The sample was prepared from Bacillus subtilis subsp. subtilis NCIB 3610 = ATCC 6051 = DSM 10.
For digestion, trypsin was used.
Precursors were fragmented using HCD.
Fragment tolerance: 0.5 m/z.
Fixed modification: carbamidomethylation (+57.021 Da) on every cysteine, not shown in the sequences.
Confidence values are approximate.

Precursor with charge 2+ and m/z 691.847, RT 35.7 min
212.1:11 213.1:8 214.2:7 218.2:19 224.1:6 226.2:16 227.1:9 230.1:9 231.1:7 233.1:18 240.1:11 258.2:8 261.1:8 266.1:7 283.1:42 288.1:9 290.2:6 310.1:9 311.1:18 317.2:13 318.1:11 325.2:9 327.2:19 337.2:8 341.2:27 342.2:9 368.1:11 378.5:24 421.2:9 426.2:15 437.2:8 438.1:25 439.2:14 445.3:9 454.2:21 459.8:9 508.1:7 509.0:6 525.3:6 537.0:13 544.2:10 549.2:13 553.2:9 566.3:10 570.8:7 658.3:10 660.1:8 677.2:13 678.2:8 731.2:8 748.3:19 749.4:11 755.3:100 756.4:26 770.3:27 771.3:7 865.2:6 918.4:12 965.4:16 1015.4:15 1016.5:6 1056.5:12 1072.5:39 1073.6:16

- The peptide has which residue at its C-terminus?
  Arginine [R].

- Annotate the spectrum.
  317.2 y3 +AAR
445.3 y4 +Q
544.2 y5 +V
658.3 y6 +N
755.3 y7 +P
378.5 y7^2
918.4 y8 +Y
459.8 y8^2
1015.4 y9 +P
1072.5 y10 +G
537.0 y10^2
311.1 b2 +YF
368.1 b3 +G
283.1 a2
437.2 a4
756.4 y7 isotope
1016.5 y9 isotope
1073.6 y10 isotope

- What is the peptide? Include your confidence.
  * YFGPYPNVQAAR | 0.99